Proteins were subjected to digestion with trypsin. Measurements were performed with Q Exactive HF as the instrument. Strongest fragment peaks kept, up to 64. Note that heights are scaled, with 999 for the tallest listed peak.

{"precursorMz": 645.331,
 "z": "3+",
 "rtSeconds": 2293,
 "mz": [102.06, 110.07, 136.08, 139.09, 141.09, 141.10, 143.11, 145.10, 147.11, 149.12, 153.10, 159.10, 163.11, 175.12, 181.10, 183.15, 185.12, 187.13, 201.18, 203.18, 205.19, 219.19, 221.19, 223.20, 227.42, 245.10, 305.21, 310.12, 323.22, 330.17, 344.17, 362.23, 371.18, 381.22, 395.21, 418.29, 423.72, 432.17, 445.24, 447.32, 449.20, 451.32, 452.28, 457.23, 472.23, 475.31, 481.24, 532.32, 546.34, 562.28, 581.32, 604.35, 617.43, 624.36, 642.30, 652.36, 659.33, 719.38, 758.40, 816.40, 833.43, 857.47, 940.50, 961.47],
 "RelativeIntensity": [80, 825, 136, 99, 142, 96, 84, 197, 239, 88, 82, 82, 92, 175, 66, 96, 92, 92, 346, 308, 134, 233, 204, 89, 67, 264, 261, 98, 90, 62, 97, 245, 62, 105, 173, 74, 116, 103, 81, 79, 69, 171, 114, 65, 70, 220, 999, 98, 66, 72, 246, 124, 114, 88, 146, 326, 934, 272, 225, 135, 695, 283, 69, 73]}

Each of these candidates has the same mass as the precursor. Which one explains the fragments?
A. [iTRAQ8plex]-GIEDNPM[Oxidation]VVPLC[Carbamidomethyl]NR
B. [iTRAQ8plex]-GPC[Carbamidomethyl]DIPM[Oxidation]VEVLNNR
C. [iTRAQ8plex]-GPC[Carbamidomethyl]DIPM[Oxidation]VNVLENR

(A)

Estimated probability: 99%
Interpreted peaks:
102.06: immonium E
175.12: y1
330.17: y5^2+
344.17: internal PM[Oxidation]V
362.23: b1
371.18: internal PLC[Carbamidomethyl]
432.17: y3-NH3
447.32: a2
449.20: y3
475.31: b2
562.28: y4
604.35: b3
642.30: y5-NH3
659.33: y5
719.38: b4
758.40: y6
816.40: b5-NH3
833.43: b5
857.47: y7
940.50: y8-CH4SO